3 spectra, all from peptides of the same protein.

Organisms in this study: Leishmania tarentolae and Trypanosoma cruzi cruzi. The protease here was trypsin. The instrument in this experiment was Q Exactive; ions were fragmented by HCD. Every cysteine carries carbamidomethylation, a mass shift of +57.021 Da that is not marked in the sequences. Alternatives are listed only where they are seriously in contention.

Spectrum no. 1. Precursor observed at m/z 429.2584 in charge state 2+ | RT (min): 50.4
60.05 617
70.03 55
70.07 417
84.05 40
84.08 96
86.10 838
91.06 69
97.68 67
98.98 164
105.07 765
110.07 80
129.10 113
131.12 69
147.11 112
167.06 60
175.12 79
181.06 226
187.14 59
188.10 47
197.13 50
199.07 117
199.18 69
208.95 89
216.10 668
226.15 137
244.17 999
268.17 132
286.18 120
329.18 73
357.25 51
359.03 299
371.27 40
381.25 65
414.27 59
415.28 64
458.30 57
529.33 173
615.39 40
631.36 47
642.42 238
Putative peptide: SQLATIPK
P(correct): 99%
Fragment matches: 60.05 a1, 70.07 imm. P, 84.05 imm. Q-NH3, 84.08 imm. K-NH3, 86.10 imm. L/I, 129.10 y1-H2O, 147.11 y1, 188.10 a2, 199.07 b2-NH3, 216.10 b2, 226.15 y2-H2O, 244.17 y2, 268.17 int(LAT-H2O), 286.18 int(LAT), 329.18 b3, 357.25 y3, 458.30 y4, 529.33 y5, 642.42 y6

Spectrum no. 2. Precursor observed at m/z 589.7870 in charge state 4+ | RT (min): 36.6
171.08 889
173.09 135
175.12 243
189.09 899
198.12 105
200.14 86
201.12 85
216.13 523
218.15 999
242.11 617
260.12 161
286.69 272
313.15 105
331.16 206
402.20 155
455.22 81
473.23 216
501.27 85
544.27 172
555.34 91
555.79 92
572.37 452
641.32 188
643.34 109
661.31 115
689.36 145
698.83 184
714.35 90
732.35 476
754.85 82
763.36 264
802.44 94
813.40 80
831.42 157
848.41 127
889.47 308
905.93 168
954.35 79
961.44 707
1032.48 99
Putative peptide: STAASKDAVEDGNNAHTDQRLR
P(correct): 99%
Fragment matches: 171.08 b2-H2O, 173.09 int(TA), 175.12 y1, 189.09 b2, 198.12 int(SK-H2O), 216.13 int(SK), 242.11 b3-H2O, 260.12 b3, 286.69 y4++, 313.15 b4-H2O, 331.16 b4, 402.20 int(ASKD), 555.34 y4-NH3, 555.79 y9++, 572.37 y4, 641.32 y11++, 661.31 b7, 698.83 y12++, 714.35 b8-H2O, 732.35 b8, 754.85 y13-NH3++, 763.36 y13++, 831.42 b9, 848.41 y15++, 905.93 y16++

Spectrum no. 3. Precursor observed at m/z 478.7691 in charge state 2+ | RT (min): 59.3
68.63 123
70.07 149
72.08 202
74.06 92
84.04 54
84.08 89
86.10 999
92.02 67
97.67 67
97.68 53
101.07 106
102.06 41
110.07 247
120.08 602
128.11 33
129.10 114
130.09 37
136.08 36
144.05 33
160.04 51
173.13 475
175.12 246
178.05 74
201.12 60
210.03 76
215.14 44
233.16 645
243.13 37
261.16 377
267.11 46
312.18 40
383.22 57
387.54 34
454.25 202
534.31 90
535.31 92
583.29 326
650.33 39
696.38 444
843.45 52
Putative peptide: LFLEAAHR
P(correct): 99%
Fragment matches: 84.04 imm. E-H2O, 86.10 imm. L/I, 102.06 imm. E, 110.07 imm. H, 120.08 imm. F, 175.12 y1, 215.14 int(LE-CO), 233.16 a2, 243.13 int(LE), 261.16 b2, 312.18 y2, 383.22 y3, 454.25 y4, 583.29 y5, 696.38 y6, 843.45 y7

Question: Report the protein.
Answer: Uncharacterized protein (LtaPh_0305800, A0A640K7D3, Leishmania tarentolae).

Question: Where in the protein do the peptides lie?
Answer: LFLEAAHR (82-89), STAASKDAVEDGNNAHTDQRLR (256-277), SQLATIPK (353-360).

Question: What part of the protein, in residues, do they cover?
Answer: Sequence coverage: 38/388 residues, 10%.